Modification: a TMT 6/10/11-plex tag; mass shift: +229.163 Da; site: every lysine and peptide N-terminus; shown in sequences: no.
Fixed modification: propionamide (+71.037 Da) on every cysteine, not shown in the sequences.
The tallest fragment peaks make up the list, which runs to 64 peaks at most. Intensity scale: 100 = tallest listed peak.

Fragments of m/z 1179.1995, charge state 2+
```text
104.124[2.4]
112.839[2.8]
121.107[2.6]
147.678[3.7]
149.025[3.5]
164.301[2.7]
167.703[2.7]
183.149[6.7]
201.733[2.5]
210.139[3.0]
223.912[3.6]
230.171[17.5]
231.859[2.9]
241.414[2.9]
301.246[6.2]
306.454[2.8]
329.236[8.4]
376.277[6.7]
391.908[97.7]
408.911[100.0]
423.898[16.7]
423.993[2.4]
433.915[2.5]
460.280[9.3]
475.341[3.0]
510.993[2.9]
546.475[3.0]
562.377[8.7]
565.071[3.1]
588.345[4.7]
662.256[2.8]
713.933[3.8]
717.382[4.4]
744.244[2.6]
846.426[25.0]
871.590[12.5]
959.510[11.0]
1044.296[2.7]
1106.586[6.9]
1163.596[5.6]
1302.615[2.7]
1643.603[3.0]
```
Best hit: VMQEEIFGPILPIVSVK (high, 99%)
Chemical formula: C105[13C]8H187N21[15N]2O28S
Calculated mass: 2356.3846 Da
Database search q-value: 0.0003
Stretches of unproven order: P9-L11, P12-V14
Marked peaks:
m/z 376.277: y1
m/z 475.341: y2
m/z 562.377: y3
m/z 871.590: y6
m/z 329.236: b1
m/z 460.280: b2
m/z 588.345: b3
m/z 717.382: b4
m/z 846.426: b5
m/z 959.510: b6
m/z 1106.586: b7
m/z 1163.596: b8
m/z 301.246: a1
m/z 230.171: cleaved tag

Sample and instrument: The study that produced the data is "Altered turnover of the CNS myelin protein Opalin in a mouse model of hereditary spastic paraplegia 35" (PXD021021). Organism(s): Mus musculus. Experimental condition: material: brain myelin; mixed conditions: wild type and FA2H knockout at 6, 13 and 17 months. Enzymatic digestion was performed using trypsin. The spectra were recorded on LTQ Orbitrap Velos. The peak lists were processed by MaxQuant, which moves fragments of known charge to their 1+ m/z.